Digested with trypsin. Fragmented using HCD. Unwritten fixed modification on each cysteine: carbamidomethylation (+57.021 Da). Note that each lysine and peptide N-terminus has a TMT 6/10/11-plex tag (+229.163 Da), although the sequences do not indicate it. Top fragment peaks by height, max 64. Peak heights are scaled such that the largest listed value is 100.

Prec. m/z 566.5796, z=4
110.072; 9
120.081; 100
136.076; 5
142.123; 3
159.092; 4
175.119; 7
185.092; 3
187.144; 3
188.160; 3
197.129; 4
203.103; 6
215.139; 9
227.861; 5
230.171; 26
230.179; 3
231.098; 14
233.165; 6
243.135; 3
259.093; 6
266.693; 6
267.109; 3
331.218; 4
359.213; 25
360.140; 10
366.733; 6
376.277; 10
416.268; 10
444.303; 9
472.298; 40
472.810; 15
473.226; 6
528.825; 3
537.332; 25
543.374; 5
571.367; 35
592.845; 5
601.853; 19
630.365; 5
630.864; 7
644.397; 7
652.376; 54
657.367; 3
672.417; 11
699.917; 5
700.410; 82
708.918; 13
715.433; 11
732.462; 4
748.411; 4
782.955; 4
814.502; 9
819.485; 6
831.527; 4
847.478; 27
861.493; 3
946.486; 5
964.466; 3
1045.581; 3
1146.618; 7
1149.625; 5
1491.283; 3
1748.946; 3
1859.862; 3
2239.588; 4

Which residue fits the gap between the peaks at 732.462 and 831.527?
Subtraction gives 99.065, which matches the residue mass of valine (V) (99.068).

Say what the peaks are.
376.277 (y1) | 266.693 (y2++) | 331.218 (y3++) | 732.462 (y4) | 366.733 (y4++) | 831.527 (y5) | 416.268 (y5++) | 472.810 (y6++) | 537.332 (y7++) | 601.853 (y8++) | 652.376 (y9++) | 708.918 (y10++) | 359.213 (b1) | 472.298 (b2) | 571.367 (b3) | 700.410 (b4) | 847.478 (b5) | 644.397 (y3-NH3) | 715.433 (y4-NH3) | 814.502 (y5-NH3) | 592.845 (y8-H2O++) | 699.917 (y10-H2O++) | 444.303 (a2) | 543.374 (a3) | 672.417 (a4) | 819.485 (a5) | 187.144 (int(LT-CO)) | 197.129 (int(LT-H2O)) | 203.103 (int(TE-CO)) | 215.139 (int(LT)) | 231.098 (int(TE)) | 243.135 (int(EI)) | 259.093 (int(EE)) | 360.140 (int(TEE)) | 473.226 (int(LTEE)) | 120.081 (immonium F) | 230.171 (whole tag)

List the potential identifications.
ELVEFLTEEIVAERK [0.99]

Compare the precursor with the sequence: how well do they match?
The error is +0.7 ppm relative to the theoretical m/z of 566.5792.

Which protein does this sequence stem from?
CG6459 protein (CG6459, A0APE4), residues 72 to 86 (other genes whose proteins hold it: 1).

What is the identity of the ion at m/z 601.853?
Ion y8++ is the peak at m/z 601.853: the last 8 residues (EEIVAERK), charge 2+.